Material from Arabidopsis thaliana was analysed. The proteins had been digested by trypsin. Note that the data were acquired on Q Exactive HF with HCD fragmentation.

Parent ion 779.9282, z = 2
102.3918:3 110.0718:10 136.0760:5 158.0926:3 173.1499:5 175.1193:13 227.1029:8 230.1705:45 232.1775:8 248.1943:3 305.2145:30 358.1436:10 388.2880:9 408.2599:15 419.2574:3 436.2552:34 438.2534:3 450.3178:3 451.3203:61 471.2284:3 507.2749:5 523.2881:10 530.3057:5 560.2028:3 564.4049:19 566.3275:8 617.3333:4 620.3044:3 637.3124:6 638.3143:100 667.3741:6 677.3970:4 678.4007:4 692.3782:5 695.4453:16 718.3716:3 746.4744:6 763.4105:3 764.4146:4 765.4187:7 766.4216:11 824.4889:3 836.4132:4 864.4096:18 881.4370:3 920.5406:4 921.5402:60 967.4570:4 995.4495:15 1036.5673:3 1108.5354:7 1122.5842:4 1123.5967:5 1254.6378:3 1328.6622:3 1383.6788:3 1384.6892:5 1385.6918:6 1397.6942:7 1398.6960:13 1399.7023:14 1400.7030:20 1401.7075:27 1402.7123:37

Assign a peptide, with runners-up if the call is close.
[TMTpro]-MSDPEMIK[TMTpro] (high, 99%)

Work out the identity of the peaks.
451.3203 y1
564.4049 y2
695.4453 y3
824.4889 y4
921.5402 y5
1036.5673 y6
1123.5967 y7
436.2552 b1
523.2881 b2
638.3143 b3
864.4096 b5
995.4495 b6
1108.5354 b7
620.3044 b3-H2O
408.2599 a1
836.4132 a5
967.4570 a6
227.1029 int. PE
358.1436 int. PEM
471.2284 int. PEMI
305.2145 tag ion

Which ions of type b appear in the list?
b1, b2, b3, b5, b6 and b7.